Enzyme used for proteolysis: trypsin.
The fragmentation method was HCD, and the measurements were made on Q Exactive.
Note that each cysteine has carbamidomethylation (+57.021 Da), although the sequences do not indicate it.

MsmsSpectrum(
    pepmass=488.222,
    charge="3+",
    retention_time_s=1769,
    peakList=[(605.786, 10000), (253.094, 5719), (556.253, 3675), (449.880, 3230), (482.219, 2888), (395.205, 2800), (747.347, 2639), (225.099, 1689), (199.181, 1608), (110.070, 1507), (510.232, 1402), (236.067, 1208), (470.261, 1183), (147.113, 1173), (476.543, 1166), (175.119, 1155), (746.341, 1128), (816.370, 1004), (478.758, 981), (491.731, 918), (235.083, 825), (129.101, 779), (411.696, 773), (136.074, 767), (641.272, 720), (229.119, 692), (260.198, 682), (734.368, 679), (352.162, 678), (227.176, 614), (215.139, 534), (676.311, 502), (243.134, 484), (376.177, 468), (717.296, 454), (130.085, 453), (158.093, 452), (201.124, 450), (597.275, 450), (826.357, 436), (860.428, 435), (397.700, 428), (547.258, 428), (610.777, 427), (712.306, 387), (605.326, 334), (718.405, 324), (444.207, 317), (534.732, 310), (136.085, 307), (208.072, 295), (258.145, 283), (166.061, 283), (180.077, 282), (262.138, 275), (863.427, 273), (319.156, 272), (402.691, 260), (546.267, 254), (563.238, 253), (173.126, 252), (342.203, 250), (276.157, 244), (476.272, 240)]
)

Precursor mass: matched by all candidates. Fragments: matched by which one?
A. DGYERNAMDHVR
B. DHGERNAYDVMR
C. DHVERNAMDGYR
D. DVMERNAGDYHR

C, that is, DHVERNAMDGYR.

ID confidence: 99%
Ion assignments:
175.119	y(1)
395.205	y(3)
510.232	y(4)
641.272	y(5)
712.306	y(6)
826.357	y(7)
491.731	y(8)++
556.253	y(9)++
605.786	y(10)++
449.880	y(11)+++
253.094	b(2)
352.162	b(3)
319.156	b(5)++
376.177	b(6)++
411.696	b(7)++
534.732	b(9)++
563.238	b(10)++
158.093	y(1)-NH3
597.275	y(10)-NH3++
235.083	b(2)-H2O
402.691	b(7)-H2O++
225.099	a(2)
482.219	prec-H2O+++
201.124	internal-VE-CO
229.119	internal-VE
110.070	immonium H
136.074	immonium Y